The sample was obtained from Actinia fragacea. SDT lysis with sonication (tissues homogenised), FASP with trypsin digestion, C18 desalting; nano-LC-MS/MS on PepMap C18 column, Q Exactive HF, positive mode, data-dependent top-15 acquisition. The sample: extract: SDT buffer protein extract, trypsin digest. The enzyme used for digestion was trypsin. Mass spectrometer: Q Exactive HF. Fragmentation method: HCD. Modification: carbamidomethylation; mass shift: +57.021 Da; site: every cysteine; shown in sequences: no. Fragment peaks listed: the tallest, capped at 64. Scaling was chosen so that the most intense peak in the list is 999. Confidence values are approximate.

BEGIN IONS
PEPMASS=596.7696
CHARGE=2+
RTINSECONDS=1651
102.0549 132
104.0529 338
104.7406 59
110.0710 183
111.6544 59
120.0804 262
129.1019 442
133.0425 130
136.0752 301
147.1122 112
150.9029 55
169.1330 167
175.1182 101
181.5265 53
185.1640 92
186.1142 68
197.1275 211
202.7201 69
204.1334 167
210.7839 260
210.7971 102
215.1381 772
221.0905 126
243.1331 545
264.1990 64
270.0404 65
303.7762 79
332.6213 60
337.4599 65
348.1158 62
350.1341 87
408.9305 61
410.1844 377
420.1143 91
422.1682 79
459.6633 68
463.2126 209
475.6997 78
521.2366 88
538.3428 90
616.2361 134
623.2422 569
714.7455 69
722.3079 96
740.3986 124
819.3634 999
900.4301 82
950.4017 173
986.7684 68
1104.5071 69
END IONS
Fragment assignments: 147.1122 -> y1, 204.1334 -> y2, 463.2126 -> y5, 623.2422 -> y6, 722.3079 -> y7, 819.3634 -> y8, 410.1844 -> y8 2+, 950.4017 -> y9, 475.6997 -> y9 2+, 243.1331 -> b2, 129.1019 -> y1-H2O, 102.0549 -> a1, 215.1381 -> a2, 169.1330 -> int PV-CO, 197.1275 -> int PV, 420.1143 -> int CGSD, 616.2361 -> int PVCGSD, 104.0529 -> immonium M, 133.0425 -> immonium C(cam)
Candidate peptides: {"ELMPVCGSDGK": "99%"}
Molecular formula: C48H81N13O18S2; Calculated mass: 1191.5264 Da; Mass error: -1.5 ppm; Share of listed intensity explained: 65%; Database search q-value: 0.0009; Source protein: Neurogenic locus notch homolog protein 1-like isoform X1 (LOC116305499, A0A6P8IW82); Precursor neutral mass: 1191.525 Da; Residues the ladder does not order: E1-L2, G7-D9